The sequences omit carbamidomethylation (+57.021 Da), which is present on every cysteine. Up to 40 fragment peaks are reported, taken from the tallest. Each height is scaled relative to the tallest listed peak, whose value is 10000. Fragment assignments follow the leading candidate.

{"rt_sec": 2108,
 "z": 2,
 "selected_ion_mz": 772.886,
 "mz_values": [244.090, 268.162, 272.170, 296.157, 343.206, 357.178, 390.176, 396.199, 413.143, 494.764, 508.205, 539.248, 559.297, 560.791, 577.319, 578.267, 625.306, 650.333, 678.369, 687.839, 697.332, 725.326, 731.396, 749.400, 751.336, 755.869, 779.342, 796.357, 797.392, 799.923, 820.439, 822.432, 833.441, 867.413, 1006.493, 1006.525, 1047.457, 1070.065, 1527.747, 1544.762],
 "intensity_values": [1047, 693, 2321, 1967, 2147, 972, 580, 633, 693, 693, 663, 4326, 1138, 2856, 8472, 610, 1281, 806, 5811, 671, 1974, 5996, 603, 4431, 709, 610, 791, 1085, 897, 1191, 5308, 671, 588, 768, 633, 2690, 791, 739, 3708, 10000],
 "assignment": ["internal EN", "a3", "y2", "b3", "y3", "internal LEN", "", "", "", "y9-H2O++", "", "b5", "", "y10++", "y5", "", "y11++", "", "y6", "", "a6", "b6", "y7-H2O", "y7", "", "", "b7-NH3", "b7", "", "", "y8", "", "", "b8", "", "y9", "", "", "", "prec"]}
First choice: (-17.03)-QALENWAATPHAPR 0.99
Modified residues: cyclisation to pyroglutamate on the N-terminus; Monoisotopic mass: 1543.7532 Da; Backbone bonds with an ion: 9 of 13; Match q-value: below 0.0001; Protein: CHASE2 membrane receptor (CCNA_00635, A0A0H3C5X1); Precursor neutral mass: 1543.757 Da; Residues the ladder does not order: Q1-L3, P10-H11, P13-R14

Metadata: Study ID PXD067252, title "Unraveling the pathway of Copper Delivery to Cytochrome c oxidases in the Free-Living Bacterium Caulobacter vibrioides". The analysed material came from Caulobacter vibrioides NA1000. Sample details: strain: NA1000; material: whole cells. Proteolysis was carried out with trypsin. The instrument was timsTOF Pro.